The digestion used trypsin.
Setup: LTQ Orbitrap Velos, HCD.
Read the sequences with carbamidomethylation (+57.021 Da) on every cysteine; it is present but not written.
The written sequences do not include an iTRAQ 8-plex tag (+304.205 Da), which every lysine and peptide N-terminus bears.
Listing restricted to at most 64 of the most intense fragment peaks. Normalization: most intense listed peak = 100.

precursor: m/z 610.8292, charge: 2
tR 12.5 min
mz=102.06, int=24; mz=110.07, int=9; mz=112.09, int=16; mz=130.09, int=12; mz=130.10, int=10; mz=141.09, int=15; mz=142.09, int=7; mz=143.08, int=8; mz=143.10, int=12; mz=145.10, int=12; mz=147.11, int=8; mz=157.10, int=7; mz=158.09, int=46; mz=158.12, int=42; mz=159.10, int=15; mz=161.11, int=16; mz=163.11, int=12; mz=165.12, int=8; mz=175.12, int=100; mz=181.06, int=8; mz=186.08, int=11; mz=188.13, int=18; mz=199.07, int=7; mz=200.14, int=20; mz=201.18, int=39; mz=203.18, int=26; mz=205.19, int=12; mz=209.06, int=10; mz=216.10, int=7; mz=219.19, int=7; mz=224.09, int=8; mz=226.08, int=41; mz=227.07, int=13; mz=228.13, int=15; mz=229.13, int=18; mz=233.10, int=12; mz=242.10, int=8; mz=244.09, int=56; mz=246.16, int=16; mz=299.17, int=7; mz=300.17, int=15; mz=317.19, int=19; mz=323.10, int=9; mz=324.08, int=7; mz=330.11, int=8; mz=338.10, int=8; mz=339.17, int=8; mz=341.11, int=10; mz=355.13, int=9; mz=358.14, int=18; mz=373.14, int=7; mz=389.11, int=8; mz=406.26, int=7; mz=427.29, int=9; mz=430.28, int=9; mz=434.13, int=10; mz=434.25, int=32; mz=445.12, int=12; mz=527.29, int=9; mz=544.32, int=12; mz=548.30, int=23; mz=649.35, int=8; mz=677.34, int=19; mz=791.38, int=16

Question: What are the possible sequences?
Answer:
1. ENENIAAR, probability 99%

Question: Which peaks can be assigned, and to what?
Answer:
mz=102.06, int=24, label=imm E; mz=110.07, int=9, label=?; mz=112.09, int=16, label=imm R-NH3; mz=130.09, int=12, label=?; mz=130.10, int=10, label=?; mz=141.09, int=15, label=?; mz=142.09, int=7, label=?; mz=143.08, int=8, label=?; mz=143.10, int=12, label=?; mz=145.10, int=12, label=?; mz=147.11, int=8, label=?; mz=157.10, int=7, label=?; mz=158.09, int=46, label=y(1)-NH3; mz=158.12, int=42, label=?; mz=159.10, int=15, label=?; mz=161.11, int=16, label=?; mz=163.11, int=12, label=?; mz=165.12, int=8, label=?; mz=175.12, int=100, label=y(1); mz=181.06, int=8, label=?; mz=186.08, int=11, label=?; mz=188.13, int=18, label=?; mz=199.07, int=7, label=?; mz=200.14, int=20, label=?; mz=201.18, int=39, label=?; mz=203.18, int=26, label=?; mz=205.19, int=12, label=?; mz=209.06, int=10, label=?; mz=216.10, int=7, label=?; mz=219.19, int=7, label=?; mz=224.09, int=8, label=?; mz=226.08, int=41, label=?; mz=227.07, int=13, label=?; mz=228.13, int=15, label=?; mz=229.13, int=18, label=y(2)-NH3; mz=233.10, int=12, label=?; mz=242.10, int=8, label=?; mz=244.09, int=56, label=?; mz=246.16, int=16, label=y(2); mz=299.17, int=7, label=internal NIA; mz=300.17, int=15, label=y(3)-NH3; mz=317.19, int=19, label=y(3); mz=323.10, int=9, label=?; mz=324.08, int=7, label=?; mz=330.11, int=8, label=?; mz=338.10, int=8, label=?; mz=339.17, int=8, label=?; mz=341.11, int=10, label=?; mz=355.13, int=9, label=?; mz=358.14, int=18, label=internal NEN; mz=373.14, int=7, label=?; mz=389.11, int=8, label=?; mz=406.26, int=7, label=a(1); mz=427.29, int=9, label=?; mz=430.28, int=9, label=y(4); mz=434.13, int=10, label=?; mz=434.25, int=32, label=b(1); mz=445.12, int=12, label=?; mz=527.29, int=9, label=y(5)-NH3; mz=544.32, int=12, label=y(5); mz=548.30, int=23, label=b(2); mz=649.35, int=8, label=a(3); mz=677.34, int=19, label=b(3); mz=791.38, int=16, label=b(4)

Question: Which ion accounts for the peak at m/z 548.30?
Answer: The ion at m/z 548.30 is b(2), corresponding to the first 2 residues (EN), charge 1+.

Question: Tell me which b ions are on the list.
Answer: b1, b2, b3 and b4.

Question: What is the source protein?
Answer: Golgin B1 (Golgb1, G3V6A8, Rattus norvegicus), residues 1213 to 1220.

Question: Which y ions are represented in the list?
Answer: y1, y2, y3, y4 and y5.